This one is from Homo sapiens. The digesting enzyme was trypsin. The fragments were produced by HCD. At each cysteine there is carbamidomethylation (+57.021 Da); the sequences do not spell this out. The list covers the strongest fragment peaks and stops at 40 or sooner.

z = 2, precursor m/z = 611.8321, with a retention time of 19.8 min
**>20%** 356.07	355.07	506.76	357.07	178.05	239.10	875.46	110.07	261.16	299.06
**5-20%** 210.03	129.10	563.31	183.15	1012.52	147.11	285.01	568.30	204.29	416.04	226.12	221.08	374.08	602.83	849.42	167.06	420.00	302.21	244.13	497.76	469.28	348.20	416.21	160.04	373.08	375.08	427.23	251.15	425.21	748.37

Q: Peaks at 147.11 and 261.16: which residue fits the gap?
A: The observed gap, 114.05, agrees with the residue mass of asparagine (N), 114.04.

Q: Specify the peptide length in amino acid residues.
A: 11 residues.

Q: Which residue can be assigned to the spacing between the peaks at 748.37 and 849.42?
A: The gap comes to 101.05. The residue that fits is threonine (T), residue mass 101.05.

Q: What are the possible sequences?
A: {"PLHGTQNTINK": "secure"}

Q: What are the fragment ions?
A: immonium H (110.07), y1-H2O (129.10), y1 (147.11), a2 (183.15), y2-NH3 (244.13), y2 (261.16), b3 (348.20), b8-H2O²⁺ (416.21), b8²⁺ (425.21), y9-H2O²⁺ (497.76), y9²⁺ (506.76), y10²⁺ (563.31), precursor-H2O²⁺ (602.83), b7 (748.37), b8 (849.42), y8 (875.46), y9 (1012.52)

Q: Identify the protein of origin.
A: Avidin (AVD, P02701, Gallus gallus), residues 72 to 82.